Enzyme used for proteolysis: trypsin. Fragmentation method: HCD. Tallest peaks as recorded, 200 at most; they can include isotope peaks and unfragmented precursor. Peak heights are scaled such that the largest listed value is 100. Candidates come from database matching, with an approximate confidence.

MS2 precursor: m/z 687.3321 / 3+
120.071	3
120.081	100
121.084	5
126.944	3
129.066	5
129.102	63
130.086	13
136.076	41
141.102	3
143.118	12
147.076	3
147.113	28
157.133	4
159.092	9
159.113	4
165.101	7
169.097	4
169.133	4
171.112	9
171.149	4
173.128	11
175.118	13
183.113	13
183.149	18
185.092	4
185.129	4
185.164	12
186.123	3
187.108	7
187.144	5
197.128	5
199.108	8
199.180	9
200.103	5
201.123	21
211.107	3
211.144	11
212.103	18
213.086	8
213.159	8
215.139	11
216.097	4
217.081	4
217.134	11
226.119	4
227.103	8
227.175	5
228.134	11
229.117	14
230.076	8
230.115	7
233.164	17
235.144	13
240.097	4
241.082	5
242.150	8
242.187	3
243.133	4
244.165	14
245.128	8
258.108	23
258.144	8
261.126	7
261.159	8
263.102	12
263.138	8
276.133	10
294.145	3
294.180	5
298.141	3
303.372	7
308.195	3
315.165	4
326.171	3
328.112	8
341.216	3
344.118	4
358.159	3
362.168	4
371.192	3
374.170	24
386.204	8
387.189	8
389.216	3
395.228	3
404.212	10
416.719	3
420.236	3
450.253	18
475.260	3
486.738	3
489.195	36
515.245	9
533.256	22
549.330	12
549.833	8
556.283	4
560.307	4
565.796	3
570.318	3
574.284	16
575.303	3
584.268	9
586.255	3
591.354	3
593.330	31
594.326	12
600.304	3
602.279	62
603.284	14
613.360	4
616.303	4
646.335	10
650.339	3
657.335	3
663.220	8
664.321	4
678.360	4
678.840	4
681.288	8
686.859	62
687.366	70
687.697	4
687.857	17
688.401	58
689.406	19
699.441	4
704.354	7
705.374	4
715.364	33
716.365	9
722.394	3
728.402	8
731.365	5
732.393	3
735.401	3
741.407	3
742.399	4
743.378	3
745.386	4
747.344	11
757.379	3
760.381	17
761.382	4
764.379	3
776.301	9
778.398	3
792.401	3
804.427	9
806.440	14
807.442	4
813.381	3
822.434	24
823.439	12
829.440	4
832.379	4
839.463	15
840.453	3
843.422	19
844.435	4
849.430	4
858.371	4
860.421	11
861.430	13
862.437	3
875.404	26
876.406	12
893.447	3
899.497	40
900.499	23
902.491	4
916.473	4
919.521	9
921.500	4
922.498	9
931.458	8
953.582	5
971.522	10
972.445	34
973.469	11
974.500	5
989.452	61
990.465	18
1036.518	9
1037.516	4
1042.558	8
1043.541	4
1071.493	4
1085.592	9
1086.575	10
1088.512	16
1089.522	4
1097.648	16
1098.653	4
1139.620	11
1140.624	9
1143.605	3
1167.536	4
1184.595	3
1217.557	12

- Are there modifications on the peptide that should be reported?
  No reportable modification.

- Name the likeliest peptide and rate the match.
  PFEDLIQEVNDNIEQEK
Match confidence: 99%

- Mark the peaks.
  imm(F) (120.081) | a6+ (687.366) | y1-H2O+ (129.102) | b5+ (602.279) | y8+ (989.452) | b4+ (489.195) | b6+ (715.364) | y1+ (147.113) | y7+ (875.404) | b3+ (374.170) | y4+ (533.256) | b7+ (843.422) | y6+ (760.381) | y9+ (1088.512) | a5+ (574.284) | b5+ isotope (603.284) | y1-NH3+ (130.086) | y7+ isotope (876.406) | y10+ (1217.557) | a2+ (217.134) | y5+ (646.335) | y3+ (404.212) | b5-H2O+ (584.268) | b6+ isotope (716.365) | y4-H2O+ (515.245) | y2-H2O+ (258.144) | b2+ (245.128) | y3-NH3+ (387.189) | y3-H2O+ (386.204) | imm(F) isotope (121.084) | y9+ isotope (1089.522) | y9-NH3+ (1071.493) | y6+ isotope (761.382) | int(NDN) (344.118) | int(IQE) (371.192) | int(EDL) (358.159)

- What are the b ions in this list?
  b2, b3, b4, b5, b6 and b7.

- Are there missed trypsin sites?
  It has none.